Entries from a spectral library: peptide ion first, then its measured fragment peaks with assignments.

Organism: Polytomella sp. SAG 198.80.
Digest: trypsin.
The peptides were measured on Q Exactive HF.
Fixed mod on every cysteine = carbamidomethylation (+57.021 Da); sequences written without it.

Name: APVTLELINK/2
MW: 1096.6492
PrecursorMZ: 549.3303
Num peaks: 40
103.039 4
110.071 3
120.081 5
129.102 5 y1-H2O+
136.075 4
141.102 5 a2+
175.118 6
183.149 11
185.164 10
197.128 3
201.123 3
211.143 4
261.154 9 y2+
280.165 4 int(PVT-H2O)
298.176 4 int(PVT)
333.190 4
344.180 9 int(TLE)
356.217 3 int(LEL)
374.239 7 y3+
439.255 3
448.247 8
457.264 13 int(TLEL)
487.322 6 y4+
540.300 4 int(PVTLE)
572.244 23
578.306 4
616.363 13 y5+
648.261 5
653.379 4
674.348 14
685.331 100
729.446 17 y6+
745.382 5
798.417 47
830.495 68 y7+
868.520 6
895.468 39
915.484 25
929.563 29 y8+
1060.531 9
P(correct): 0.99

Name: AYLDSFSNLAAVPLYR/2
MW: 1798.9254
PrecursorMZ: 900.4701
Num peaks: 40
136.076 3 immonium Y
175.119 2 y1+
207.113 7 a2+
235.107 8 b2+
316.151 2 int(LDS)
321.156 3 y2-NH3+
332.125 1
338.182 1 y2+
341.219 2
348.192 2 b3+
374.208 1 int(PLY)
392.181 2 int(YLD)
417.214 1
419.155 1
421.174 1
463.220 2 b4+
504.243 2
531.295 12 y4-NH3+
548.318 67 y4+
630.368 2
647.384 19 y5+
664.296 2
680.304 2
718.424 32 y6+
729.444 2
789.461 69 y7+
799.441 2
835.423 2
902.549 31 y8+
913.586 4
1011.474 5 b9+
1016.586 40 y9+
1103.619 100 y10+
1154.752 12
1156.619 16
1250.689 55 y11+
1337.717 59 y12+
1435.755 15
1452.742 81 y13+
1565.818 17 y14+
P(correct): 0.99